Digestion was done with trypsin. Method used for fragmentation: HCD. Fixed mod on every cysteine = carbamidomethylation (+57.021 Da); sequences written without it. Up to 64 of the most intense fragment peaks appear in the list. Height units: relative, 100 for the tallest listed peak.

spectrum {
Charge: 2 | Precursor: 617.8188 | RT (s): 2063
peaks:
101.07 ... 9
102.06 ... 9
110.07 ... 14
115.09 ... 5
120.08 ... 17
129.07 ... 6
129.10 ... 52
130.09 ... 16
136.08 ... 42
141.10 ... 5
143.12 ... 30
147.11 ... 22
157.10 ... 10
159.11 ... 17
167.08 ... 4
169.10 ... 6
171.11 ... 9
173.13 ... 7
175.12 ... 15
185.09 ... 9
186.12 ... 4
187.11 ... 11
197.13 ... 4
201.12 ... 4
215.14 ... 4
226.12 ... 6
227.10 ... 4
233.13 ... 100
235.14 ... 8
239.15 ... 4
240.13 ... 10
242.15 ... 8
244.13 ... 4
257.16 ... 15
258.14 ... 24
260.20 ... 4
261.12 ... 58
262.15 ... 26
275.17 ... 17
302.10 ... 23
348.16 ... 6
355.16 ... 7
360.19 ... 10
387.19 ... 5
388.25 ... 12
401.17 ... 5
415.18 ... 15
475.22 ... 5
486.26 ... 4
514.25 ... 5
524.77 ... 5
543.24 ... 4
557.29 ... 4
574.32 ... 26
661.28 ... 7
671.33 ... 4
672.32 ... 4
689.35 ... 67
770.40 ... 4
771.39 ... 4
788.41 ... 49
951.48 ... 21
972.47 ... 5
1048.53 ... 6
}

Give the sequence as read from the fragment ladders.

The precursor ion at m/z 617.8188 carries charge 2+, so its neutral mass is 1233.623 Da.

y series, C-terminal end first, starting from the mass of water plus a proton (19.018):
y1 147.11: +128.09 = K
y2 275.17: +128.06 = Q
y3 388.25: +113.08 = L/I
y ion 574.32: +186.07 = a gap, perhaps W, or A + D, or E + G
y ion 689.35: +115.03 = tentatively D
y ion 788.41: +99.06 = V
y ion 951.48: +163.07 = Y
y ion 1048.53: +97.05 = P
Difference between MH+ and the last y ion: 186.10 = a gap, perhaps S + V

These singly charged ions give only part of the sequence: [186.10 Da]PYV[115.03 Da][186.07 Da]LQK. Any L could be I.

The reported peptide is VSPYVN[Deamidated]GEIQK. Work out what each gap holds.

VS accounts for the 186.10 gap (calc. 186.100).
N[Deamidated] accounts for the 115.03 gap (calc. 115.027).
GE accounts for the 186.07 gap (calc. 186.064).
The peptide's calculated mass is 1233.624 Da.

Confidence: 0.99
Peak annotations: 689.35 = y6, 129.10 = y1-H2O, 788.41 = y7, 136.08 = Imm-Y, 574.32 = y5, 258.14 = y2-NH3, 302.10 = int. N[Deamidated]GE, 147.11 = y1, 951.48 = y8, 159.11 = a2, 275.17 = y2, 130.09 = y1-NH3, 257.16 = y2-H2O, 415.18 = int. N[Deamidated]GEI, 388.25 = y3, 187.11 = b2, 360.19 = int. PYV, 101.07 = Imm-Q, 102.06 = Imm-E, 661.28 = int. PYVN[Deamidated]GE, 348.16 = int. SPY, 169.10 = b2-H2O, 1048.53 = y9, 524.77 = y9 2+, 475.22 = int. PYVN[Deamidated], 401.17 = int. VN[Deamidated]GE, 672.32 = y6-NH3, 771.39 = y7-NH3, 671.33 = y6-H2O, 770.40 = y7-H2O, 557.29 = y5-NH3